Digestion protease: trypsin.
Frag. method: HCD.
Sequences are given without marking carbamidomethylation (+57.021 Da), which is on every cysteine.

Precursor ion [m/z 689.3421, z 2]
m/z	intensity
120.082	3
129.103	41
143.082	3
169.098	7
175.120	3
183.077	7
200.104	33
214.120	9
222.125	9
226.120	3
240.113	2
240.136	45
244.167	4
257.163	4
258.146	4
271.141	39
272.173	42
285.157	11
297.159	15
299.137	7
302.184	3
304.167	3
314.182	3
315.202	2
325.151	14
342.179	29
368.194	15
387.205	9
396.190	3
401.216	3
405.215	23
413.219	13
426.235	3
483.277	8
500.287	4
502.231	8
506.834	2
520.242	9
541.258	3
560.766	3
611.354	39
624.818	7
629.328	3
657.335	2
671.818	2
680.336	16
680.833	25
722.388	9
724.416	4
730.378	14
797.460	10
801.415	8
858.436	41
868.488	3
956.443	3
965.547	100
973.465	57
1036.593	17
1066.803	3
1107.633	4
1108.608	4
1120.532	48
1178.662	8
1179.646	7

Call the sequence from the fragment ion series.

Neutral precursor mass: 1376.670 Da, from m/z 689.3421 at charge 2+.

y ladder from the C-terminus, baseline water + proton = 19.018:
y1 175.120: +156.102 = R
y2 272.173: +97.053 = P
y3 401.216: +129.043 = E
y4 500.287: +99.071 = V
y5 629.328: +129.041 = E
y6 730.378: +101.050 = T
y7 801.415: +71.037 = A
y8 858.436: +57.021 = G
y9 973.465: +115.029 = D
y10 1120.532: +147.067 = F
Between the last y ion and the whole peptide (MH+): 257.14 = possibly E + K, or R + T (order not shown)

In the b series, reading runs from the N-terminus and begins at a proton (1.007):
b2 258.146: +257.139 = possibly E + K, or R + T (order not shown)
b3 405.215: +147.069 = F
b4 520.242: +115.027 = D

Reading, N- to C-terminus: [257.139]FDGATEVEPR (unresolved stretches are given as masses).

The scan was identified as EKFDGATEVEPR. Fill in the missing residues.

EK accounts for the 257.139 gap (calc. 257.138).
Calculated mass 1376.657 Da; observed 1376.670 Da.

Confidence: almost certain, 99%
Fragment assignments: y9 (973.465); y10 (1120.532); b2-18 (240.136); y2 (272.173); y8 (858.436); p-17^2 (680.833); b3 (405.215); p-18^2 (680.336); y6 (730.378); b3-18 (387.205); b4 (520.242); b4-18 (502.231); y7 (801.415); y11^2 (624.818); y4 (500.287); b2 (258.146); y10^2 (560.766); F immonium (120.082); y9-17 (956.443); y5 (629.328); y3 (401.216); y1 (175.120)